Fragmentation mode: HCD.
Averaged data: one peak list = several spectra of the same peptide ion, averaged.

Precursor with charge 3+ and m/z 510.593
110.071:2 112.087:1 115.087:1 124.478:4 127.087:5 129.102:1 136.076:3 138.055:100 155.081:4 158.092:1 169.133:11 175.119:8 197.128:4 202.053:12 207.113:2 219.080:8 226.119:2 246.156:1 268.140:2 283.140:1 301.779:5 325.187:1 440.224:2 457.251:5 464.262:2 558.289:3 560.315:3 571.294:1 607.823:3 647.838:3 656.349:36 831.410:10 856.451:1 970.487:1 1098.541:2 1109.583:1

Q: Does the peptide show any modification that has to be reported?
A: Yes. To report: oxidation on M2.

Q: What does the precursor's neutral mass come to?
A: 1528.757 Da; that is (m/z − 1.00728) times 3.

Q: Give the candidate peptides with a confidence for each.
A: AM[Oxidation]PVQRPYNPNAR
Conf.: 99%

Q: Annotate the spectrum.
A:
112.087 imm R-NH3
136.076 imm Y
155.081 b2-CH4SO+
158.092 y1-NH3+
175.119 y1+
219.080 b2+
246.156 y2+
283.140 PNA internal
325.187 PVQ internal
440.224 y4-NH3+
457.251 y4+
558.289 y9++
571.294 y5+
607.823 y10++
647.838 y11-NH3++
656.349 y11++
831.410 y7+
970.487 y8-NH3+
1098.541 y9-NH3+